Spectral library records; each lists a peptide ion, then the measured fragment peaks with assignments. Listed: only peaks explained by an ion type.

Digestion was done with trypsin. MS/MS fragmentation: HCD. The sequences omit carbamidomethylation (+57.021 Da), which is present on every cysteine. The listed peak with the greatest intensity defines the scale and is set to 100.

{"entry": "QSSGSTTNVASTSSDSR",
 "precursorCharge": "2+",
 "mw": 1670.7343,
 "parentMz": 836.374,
 "m_z": [175.119, 188.102, 198.087, 199.071, 216.098, 262.151, 285.118, 343.123, 464.208, 551.242, 652.290, 739.320, 810.357, 827.368, 845.361, 909.427, 933.418, 1023.471, 1124.510, 1225.572, 1369.620, 1456.657],
 "intensity": [16, 11, 16, 8, 12, 88, 9, 8, 8, 15, 22, 53, 100, 72, 25, 18, 7, 28, 35, 10, 10, 13],
 "ann": ["y1", "a2", "b2-H2O", "b2-NH3", "b2", "y2", "b3-H2O", "b4-NH3", "y4", "y5", "y6", "y7", "y8", "p-H2O^2", "b9-NH3", "y9", "b10", "y10", "y11", "y12", "y14", "y15"]}
Assignment confidence: 99%

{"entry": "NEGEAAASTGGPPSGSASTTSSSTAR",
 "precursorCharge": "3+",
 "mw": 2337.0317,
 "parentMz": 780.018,
 "m_z": [155.082, 175.119, 216.098, 244.092, 258.109, 282.145, 301.113, 329.146, 347.204, 430.156, 434.234, 501.193, 521.269, 555.205, 572.230, 608.298, 626.240, 643.270, 648.805, 688.327, 688.827, 697.330, 709.346, 725.841, 730.300, 754.351, 774.015, 810.397, 813.334, 831.351, 848.390, 883.909, 897.425, 945.392, 954.949, 968.464, 1055.496, 1094.502, 1112.520, 1199.546, 1278.602, 1296.603, 1393.653],
 "intensity": [10, 23, 27, 40, 9, 13, 11, 9, 14, 27, 14, 15, 38, 21, 25, 55, 21, 27, 23, 13, 13, 100, 68, 21, 13, 25, 39, 47, 10, 11, 29, 19, 76, 23, 12, 25, 25, 11, 35, 24, 16, 53, 12],
 "ann": ["GP internal", "y1", "a2", "b2", "GEA internal", "PPS internal", "b3", "GEAA internal", "y3", "b4", "y4", "b5", "y5", "b6-NH3", "b6", "y6", "b7-NH3", "b7", "y14^2", "y15-H2O^2", "y15-H2O^2 M+1", "y15^2", "y7", "y16^2", "b8", "y17^2", "p-H2O^3", "y8", "b9-H2O", "b9", "y19^2", "y20^2", "y9", "b11", "y22^2", "y10", "y11", "y12-H2O", "y12", "y13", "y14-H2O", "y14", "y15"]}
Assignment confidence: 99%